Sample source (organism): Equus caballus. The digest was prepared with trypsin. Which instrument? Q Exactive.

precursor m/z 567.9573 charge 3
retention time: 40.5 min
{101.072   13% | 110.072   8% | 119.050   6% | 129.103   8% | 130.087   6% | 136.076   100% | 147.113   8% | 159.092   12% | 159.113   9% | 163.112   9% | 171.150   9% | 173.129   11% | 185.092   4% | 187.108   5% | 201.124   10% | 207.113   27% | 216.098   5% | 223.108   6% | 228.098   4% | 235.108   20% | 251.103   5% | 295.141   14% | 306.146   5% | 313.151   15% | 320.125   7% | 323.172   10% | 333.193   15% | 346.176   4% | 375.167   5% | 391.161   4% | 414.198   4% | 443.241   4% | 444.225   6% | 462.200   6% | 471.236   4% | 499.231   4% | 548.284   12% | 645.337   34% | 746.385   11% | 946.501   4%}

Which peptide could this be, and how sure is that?
YAASSYLSLTPSQWK
Match confidence: high, 99%

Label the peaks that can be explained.
101.072 immonium Q, 129.103 y1-H2O, 130.087 y1-NH3, 136.076 immonium Y, 147.113 y1, 159.092 immonium W, 173.129 internal-LS-CO, 185.092 internal-PS, 201.124 internal-LS, 207.113 a2, 216.098 internal-SQ, 223.108 internal-SY-CO, 235.108 b2, 251.103 internal-SY, 295.141 internal-PSQ-H2O, 306.146 b3, 313.151 internal-PSQ, 323.172 y5++, 333.193 y2, 375.167 b4-H2O, 414.198 internal-TPSQ, 443.241 y3-H2O, 444.225 y3-NH3, 462.200 b5-H2O, 499.231 internal-PSQW, 548.284 y4, 645.337 y5, 746.385 y6, 946.501 y8

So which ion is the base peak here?
m/z 136.076 corresponds to immonium Y, i.e. the immonium ion of tyrosine.

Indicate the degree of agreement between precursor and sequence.
A theoretical m/z of 567.9543 puts the error at +5.3 ppm.

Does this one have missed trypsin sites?
Count: 0.

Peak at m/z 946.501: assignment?
m/z 946.501 is assigned as y8, that is, the last 8 residues (SLTPSQWK), charge 1+.